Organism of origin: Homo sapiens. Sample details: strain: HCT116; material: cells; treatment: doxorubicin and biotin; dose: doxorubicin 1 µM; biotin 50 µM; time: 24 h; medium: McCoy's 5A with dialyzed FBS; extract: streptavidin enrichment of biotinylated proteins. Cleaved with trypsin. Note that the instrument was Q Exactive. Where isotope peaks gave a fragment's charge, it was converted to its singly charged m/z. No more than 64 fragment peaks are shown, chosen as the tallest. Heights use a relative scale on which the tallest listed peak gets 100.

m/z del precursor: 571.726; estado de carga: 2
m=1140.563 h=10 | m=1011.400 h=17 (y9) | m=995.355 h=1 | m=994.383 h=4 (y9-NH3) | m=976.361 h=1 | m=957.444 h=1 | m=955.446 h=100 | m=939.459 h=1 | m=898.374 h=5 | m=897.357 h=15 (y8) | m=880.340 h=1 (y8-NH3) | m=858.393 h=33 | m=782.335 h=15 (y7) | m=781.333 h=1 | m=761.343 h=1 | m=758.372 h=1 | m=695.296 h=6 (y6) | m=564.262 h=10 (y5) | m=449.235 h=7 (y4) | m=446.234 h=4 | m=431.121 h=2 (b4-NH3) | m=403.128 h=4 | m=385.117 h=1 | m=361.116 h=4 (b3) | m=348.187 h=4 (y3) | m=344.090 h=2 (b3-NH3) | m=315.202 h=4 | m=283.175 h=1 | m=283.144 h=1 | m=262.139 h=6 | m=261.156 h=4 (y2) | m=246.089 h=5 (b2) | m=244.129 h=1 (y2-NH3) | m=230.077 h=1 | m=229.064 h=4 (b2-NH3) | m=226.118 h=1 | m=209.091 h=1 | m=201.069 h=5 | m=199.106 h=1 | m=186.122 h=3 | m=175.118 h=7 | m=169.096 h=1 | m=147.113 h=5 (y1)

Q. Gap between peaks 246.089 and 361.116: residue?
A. With a residue mass of 115.027, aspartate (D) matches the gap of 115.027.

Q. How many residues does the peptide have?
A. It has 10 residues.

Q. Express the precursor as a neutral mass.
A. Take the m/z, subtract 1.00728, multiply what remains by 2, and you get 1141.437 Da.

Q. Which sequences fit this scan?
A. MNDSMDTSNK (confident)

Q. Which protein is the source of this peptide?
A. Retinoblastoma-associated protein (RB1, P06400), residues 916 to 925.

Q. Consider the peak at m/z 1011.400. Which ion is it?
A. Ion: y9. m/z: 1011.400. Corresponds to the last 9 residues (NDSMDTSNK), charge 1+.